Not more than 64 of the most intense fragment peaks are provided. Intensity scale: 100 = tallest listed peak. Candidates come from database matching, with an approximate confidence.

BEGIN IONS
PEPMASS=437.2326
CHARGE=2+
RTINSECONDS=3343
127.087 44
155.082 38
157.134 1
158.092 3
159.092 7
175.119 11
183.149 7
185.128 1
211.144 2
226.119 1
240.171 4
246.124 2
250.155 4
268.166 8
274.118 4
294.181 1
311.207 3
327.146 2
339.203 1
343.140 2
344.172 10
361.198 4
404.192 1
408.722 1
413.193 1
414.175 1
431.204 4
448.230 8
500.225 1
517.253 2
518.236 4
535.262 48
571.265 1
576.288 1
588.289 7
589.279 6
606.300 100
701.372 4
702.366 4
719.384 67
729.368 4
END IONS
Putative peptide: GPLASSWR
Estimated confidence: high
Not ruled out: none in contention
Formula: C39H60N12O11; Theoretical neutral mass: 872.4505 Da; Explained intensity: 95%; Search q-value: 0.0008; Taxon: Homo sapiens; Precursor neutral mass: 872.451 Da; Order not fixed by the main ion series: none
Annotation: 606.300 -> y5 | 719.384 -> y6 | 535.262 -> y4 | 127.087 -> a2 | 155.082 -> b2 | 175.119 -> y1 | 344.172 -> y2-NH3 | 268.166 -> b3 | 448.230 -> y3 | 183.149 -> int PL-CO | 159.092 -> immonium W | 588.289 -> y5-H2O | 589.279 -> y5-NH3 | 431.204 -> y3-NH3 | 518.236 -> y4-NH3 | 701.372 -> y6-H2O | 274.118 -> int SW | 250.155 -> b3-H2O | 361.198 -> y2 | 240.171 -> a3 | 158.092 -> y1-NH3 | 311.207 -> a4 | 211.144 -> int PL | 517.253 -> y4-H2O | 246.124 -> int SW-CO | 339.203 -> b4 | 408.722 -> y7++ | 157.134 -> int LA-CO | 185.128 -> int LA

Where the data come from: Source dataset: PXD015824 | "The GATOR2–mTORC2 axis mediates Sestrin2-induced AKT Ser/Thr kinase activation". The sample was sourced from Homo sapiens. The sample: strain: HepG2; material: cell lysate; extract: anti-Flag pull-down; time: 24 h after adenovirus. The protease here was trypsin. Data were collected with HCD fragmentation on Orbitrap Fusion.